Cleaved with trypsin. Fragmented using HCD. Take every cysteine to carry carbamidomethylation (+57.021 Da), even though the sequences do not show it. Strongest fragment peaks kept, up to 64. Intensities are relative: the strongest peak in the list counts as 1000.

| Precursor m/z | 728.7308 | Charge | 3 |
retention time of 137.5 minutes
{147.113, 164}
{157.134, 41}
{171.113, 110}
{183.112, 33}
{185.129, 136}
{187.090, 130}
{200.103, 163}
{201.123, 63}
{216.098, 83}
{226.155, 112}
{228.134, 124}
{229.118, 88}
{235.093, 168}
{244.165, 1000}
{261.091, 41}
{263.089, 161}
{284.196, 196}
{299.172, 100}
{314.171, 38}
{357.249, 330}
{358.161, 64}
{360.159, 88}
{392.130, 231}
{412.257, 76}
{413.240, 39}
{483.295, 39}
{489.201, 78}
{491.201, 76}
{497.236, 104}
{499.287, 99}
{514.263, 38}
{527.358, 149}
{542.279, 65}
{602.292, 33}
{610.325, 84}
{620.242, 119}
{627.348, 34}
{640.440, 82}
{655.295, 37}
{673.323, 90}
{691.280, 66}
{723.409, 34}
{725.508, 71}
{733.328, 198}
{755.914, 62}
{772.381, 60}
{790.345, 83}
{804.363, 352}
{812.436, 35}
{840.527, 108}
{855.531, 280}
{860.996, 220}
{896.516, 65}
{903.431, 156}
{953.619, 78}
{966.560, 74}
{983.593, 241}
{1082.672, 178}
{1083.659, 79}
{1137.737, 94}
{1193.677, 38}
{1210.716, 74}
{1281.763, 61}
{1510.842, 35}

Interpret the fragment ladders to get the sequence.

Precursor neutral mass is 2183.171 Da (m/z 728.7308, charge state 3+).

y ions, from the C-terminus, starting at water plus a proton (19.018):
y1 147.113: +128.095 = K
y2 244.165: +97.052 = P
y3 357.249: +113.084 = L/I
y5 527.358: +170.109 = a gap that could be A + V, or G + L/I
y6 640.440: +113.082 = L/I
y8 855.531: +215.091 = a gap that could be N + T, or Q + S
y9 983.593: +128.062 = Q
y10 1082.672: +99.079 = V
y11 1210.716: +128.044 = Q
y12 1281.763: +71.047 = A
How far from the last y ion to MH+? 902.41 = an unassigned stretch

b ions in order from the N-terminus, measured from a proton (1.007):
b2 263.089: +262.082 = a gap that could be D + F, or D + M(+15.99), or M + M
b3 392.130: +129.041 = E
b4 491.201: +99.071 = V
b5 620.242: +129.041 = E
b6 733.328: +113.086 = L/I
b7 804.363: +71.035 = A
b8 903.431: +99.068 = V

So far the sequence reads (262.082 Da)EVELAVAQVQ(215.091 Da)L(170.109 Da)LPK, with masses in place of the unread parts. L is written for L/I.

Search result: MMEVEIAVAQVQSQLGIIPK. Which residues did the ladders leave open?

The gap of 262.082 is MM, calculated 262.081.
The gap of 215.091 is SQ, calculated 215.091.
The gap of 170.109 is GI, calculated 170.106.
Whole peptide: calculated 2183.169 Da, measured 2183.171.

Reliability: 99%
Fragment ions: 244.165: y2+, 804.363: b7+, 357.249: y3+, 855.531: y8+, 983.593: y9+, 392.130: b3+, 733.328: b6+, 284.196: IAV internal, 1082.672: y10+, 235.093: a2+, 147.113: y1+, 200.103: AQ internal, 263.089: b2+, 903.431: b8+, 527.358: y5+, 185.129: IA internal, 228.134: QV internal, 620.242: b5+, 226.155: y2-H2O+, 171.113: AV internal, 299.172: VAQ internal, 360.159: MEV internal, 229.118: EV internal, 216.098: QS internal, 640.440: y6+, 489.201: MEVE internal, 491.201: b4+, 412.257: QLGI internal, 1210.716: y11+, 966.560: y9-NH3+, 358.161: EVE internal, 201.123: EV-CO internal, 1281.763: y12+, 261.091: ME internal, 157.134: IA-CO internal, 483.295: y9-H2O++, 413.240: VEIA internal, 1193.677: y11-NH3+, 314.171: EIA internal